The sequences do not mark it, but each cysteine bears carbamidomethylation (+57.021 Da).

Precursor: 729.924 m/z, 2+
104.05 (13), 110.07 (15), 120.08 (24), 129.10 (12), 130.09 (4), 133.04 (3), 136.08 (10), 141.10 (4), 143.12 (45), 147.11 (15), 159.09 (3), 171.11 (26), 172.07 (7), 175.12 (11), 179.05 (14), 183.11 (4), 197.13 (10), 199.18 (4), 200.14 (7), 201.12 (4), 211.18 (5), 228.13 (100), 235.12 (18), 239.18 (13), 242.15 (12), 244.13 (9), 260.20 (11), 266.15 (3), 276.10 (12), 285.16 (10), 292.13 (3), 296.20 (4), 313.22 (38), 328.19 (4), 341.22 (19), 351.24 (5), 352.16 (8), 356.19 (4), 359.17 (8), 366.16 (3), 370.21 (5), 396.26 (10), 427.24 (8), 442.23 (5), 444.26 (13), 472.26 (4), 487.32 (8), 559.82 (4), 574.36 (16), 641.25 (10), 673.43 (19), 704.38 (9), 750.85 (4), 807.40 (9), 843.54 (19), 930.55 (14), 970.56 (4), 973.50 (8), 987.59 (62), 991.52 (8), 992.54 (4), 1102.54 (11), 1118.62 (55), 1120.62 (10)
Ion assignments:
ion	m/z
y1 +K	147.11
y2 +L	260.20
y4 +NL	487.32
y5 +S	574.36
y6 +V	673.43
y8 +GI	843.54
y9 +S	930.55
y10 +G	987.59
y11 +M	1118.62
y11^2	559.82
b2 +GL	171.11
b3 +G	228.13
b4 +L	341.22
b5 +M	472.26
y1-18	129.10
y1-17	130.09
y10-17	970.56
a2	143.12
a3	200.14
a4	313.22
a5	444.26
internal MGS	276.10
internal GLMG	359.17
imm(M)	104.05
Best match: GLGLMGSGIVSNLLK 99%
Formula: C64H115N17O19S
Calculated mass: 1457.8276 Da
Backbone bonds with an ion: 11 of 14
Protein's organism: Homo sapiens

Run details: Sample from Homo sapiens. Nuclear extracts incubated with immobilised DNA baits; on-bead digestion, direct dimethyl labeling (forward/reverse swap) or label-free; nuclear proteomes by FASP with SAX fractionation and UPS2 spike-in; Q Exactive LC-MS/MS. The technique used to fragment the peptides was HCD.